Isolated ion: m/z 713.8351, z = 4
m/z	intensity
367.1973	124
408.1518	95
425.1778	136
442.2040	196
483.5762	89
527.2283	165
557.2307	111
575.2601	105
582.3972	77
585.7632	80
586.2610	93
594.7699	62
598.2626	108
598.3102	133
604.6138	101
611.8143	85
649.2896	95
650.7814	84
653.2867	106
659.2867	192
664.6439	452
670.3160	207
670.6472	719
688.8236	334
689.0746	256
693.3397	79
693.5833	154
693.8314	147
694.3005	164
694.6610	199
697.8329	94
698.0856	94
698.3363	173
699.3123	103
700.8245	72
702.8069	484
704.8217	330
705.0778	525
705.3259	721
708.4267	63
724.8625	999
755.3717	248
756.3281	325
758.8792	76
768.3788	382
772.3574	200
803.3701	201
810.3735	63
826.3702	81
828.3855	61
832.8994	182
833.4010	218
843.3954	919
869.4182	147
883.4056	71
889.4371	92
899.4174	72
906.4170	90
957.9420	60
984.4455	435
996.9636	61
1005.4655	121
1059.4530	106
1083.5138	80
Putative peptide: SVERDANAPTM[Oxidation]ESPEPVHPSFEAPKN (confidence 0.90)
PTMs: oxidation on M11 | Formula: C121H186N34O44S | Calculated monoisotopic mass: 2851.3083 Da | Mass error: +1.1 ppm | Intensity explained: 44% | Backbone bonds with an ion: 8 of 25 | Neutral mass: 2851.311 Da
Matched peaks: 483.5762 (y13^3), 585.7632 (b11-H2O^2), 586.2610 (b11-NH3^2), 594.7699 (b11^2), 604.6138 (y16^3), 611.8143 (y11^2), 650.7814 (b12-NH3^2), 659.2867 (b12^2), 670.6472 (y18^3), 697.8329 (precursor-CH4SO^4), 698.0856 (precursor-CH4SO^4 13C), 698.3363 (precursor-CH4SO^4 13C2), 702.8069 (b13^2), 724.8625 (y13^2), 768.3788 (y14^2), 772.3574 (b7), 826.3702 (b8-NH3), 832.8994 (y15^2), 833.4010 (y15^2 13C), 843.3954 (b8), 889.4371 (y8), 906.4170 (y16^2), 1005.4655 (y18^2)

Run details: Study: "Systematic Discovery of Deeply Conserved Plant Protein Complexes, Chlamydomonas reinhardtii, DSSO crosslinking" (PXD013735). This sample is of Chlamydomonas reinhardtii origin. Sample details: run type: fraction series; strain: UTEX 90; material: whole-cell native extract; treatment: DSSO crosslinking (0.5 mM, 1 hour); extract: size exclusion chromatography fraction of native extract; fraction: SEC fraction 15. The enzyme used for digestion was chymotrypsin. Measured on Orbitrap Fusion Lumos (CID).